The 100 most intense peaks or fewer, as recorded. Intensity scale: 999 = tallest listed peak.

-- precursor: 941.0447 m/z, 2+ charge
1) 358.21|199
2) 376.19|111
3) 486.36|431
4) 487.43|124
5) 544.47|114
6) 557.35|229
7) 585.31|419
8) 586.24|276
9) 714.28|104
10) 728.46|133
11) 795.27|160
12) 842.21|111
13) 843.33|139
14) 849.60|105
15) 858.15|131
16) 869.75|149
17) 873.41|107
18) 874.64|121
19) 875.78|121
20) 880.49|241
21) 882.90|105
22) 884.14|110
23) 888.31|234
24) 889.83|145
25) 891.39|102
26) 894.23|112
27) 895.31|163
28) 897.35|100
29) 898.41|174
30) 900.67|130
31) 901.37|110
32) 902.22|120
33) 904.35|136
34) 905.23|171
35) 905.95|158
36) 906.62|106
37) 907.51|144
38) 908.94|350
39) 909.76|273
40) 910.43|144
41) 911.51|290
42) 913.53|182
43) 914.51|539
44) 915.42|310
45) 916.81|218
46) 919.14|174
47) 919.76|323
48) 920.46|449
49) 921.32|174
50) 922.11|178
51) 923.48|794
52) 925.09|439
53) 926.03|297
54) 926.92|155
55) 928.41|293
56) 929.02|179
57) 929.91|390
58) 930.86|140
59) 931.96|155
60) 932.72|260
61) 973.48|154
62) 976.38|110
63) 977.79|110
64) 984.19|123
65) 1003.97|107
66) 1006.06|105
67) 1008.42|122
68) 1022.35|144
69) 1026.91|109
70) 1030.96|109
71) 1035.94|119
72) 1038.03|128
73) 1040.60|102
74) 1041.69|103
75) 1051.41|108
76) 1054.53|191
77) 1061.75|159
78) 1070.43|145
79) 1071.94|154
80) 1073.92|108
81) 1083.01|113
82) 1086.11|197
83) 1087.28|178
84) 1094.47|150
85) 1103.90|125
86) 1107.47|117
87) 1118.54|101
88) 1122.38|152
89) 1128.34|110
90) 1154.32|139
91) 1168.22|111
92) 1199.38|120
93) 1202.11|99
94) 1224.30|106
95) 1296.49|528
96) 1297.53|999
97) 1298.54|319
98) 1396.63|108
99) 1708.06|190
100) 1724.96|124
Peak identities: [(714.28, "y6"), (1296.49, "y11"), (358.21, "b1"), (486.36, "b2"), (585.31, "b3"), (795.27, "b5"), (557.35, "a3"), (914.51, "a6"), (931.96, "precursor-H2O^2"), (487.43, "b2+i")]
Potential peptides: {"(+229.16)-QQVPIFPQPLITDR": 0.95}
Modifications: a TMT 6/10/11-plex tag on the N-terminus; Monoisotopic mass: 1880.0723 Da; Error: +1.4 ppm; Bonds covered: 5 of 13; Taxon: Homo sapiens; Observed mass: 1880.075 Da

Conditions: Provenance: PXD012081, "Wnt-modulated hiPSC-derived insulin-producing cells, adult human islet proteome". The sample was sourced from Homo sapiens. The sample was digested using trypsin. Measured on Orbitrap Fusion (CID). Expect fragment mass errors of up to 0.5 m/z.